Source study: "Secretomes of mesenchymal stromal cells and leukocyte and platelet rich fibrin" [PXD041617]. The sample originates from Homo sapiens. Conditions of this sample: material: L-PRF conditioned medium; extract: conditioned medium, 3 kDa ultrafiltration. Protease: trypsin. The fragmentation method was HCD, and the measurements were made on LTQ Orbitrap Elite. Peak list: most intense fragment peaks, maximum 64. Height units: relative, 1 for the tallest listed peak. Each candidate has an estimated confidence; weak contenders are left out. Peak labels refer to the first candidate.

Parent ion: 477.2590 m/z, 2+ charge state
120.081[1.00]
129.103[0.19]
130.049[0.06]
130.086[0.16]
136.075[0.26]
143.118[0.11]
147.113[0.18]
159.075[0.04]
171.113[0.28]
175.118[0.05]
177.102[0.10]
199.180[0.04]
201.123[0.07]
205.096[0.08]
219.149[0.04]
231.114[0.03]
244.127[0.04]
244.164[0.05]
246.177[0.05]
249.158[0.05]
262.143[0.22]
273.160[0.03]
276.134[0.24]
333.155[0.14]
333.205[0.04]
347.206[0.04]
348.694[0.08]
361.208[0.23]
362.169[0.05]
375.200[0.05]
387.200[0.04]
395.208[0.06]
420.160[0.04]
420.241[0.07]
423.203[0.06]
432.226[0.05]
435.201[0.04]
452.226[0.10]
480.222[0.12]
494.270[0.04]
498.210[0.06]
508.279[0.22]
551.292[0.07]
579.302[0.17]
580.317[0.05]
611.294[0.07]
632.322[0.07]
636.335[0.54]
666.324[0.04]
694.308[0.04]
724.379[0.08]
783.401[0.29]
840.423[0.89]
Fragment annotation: 120.081 is immonium F, 129.103 is y1-H2O, 130.086 is y1-NH3, 143.118 is a2, 147.113 is y1, 171.113 is b2, 177.102 is internal GF-CO, 205.096 is internal GF, 244.127 is y2-H2O, 262.143 is y2, 276.134 is internal FGA, 333.155 is internal GFGA, 347.206 is a4, 361.208 is y3, 362.169 is internal FVD, 375.200 is b4, 423.203 is internal FGAF, 508.279 is y4, 636.335 is y6, 783.401 is y7, 840.423 is y8
Match: IGFGAFVDK
Confidence: near certain, 99%
Modified residues: none
Chemical formula: C46H68N10O12
Monoisotopic mass: 952.5018 Da
Error: +1.7 ppm
Intensity explained: 71%
Neutral mass: 952.503 Da
Residues the ladder does not order: none